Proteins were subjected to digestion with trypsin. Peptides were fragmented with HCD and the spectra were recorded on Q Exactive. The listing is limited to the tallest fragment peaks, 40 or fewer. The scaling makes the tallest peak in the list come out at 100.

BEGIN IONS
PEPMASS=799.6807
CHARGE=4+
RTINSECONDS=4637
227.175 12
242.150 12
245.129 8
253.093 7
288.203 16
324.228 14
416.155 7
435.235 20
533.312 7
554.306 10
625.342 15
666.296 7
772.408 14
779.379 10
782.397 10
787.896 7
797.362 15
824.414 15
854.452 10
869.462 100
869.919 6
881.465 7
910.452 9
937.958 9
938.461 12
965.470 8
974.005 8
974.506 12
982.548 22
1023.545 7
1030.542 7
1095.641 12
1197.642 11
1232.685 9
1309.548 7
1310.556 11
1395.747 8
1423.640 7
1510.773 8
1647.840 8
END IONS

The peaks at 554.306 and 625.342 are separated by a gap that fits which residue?
Spacing 71.036 -> alanine (A), residue mass 71.037.

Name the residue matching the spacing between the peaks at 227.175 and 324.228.
The gap is 97.053, which matches proline (P), residue mass 97.053.

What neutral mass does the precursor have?
Neutral mass: 3194.694 Da; formula: (m/z − 1.00728) × 4.

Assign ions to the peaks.
mz,ion
288.20,y2 +LR
554.31,y4 +HE
625.34,y5 +A
772.41,y6 +F
869.46,y7 +P
435.24,y7(2+)
982.55,y8 +L
1095.64,y9 +L
1232.69,y10 +H
1395.75,y11 +Y
1510.77,y12 +D
1647.84,y13 +H
824.41,y13(2+)
974.01,y15(2+) +WI
1030.54,y16(2+) +I
227.18,b2 +LL
324.23,b3 +P
1023.55,b9
881.47,b22(3+)
242.15,internal LQ
245.13,internal PF
253.09,internal HD
416.16,internal HDY
974.51,y15(2+) isotope

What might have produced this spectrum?
LLPLLQDDDIIWIHDYHLLPFAHELR (0.99)

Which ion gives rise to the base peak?
m/z 869.462 is labelled y7, which refers to the last 7 residues (PFAHELR), charge 1+.

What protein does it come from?
Trehalose-6-phosphate synthase (otsA, Q8XCE7), residues 117 to 142.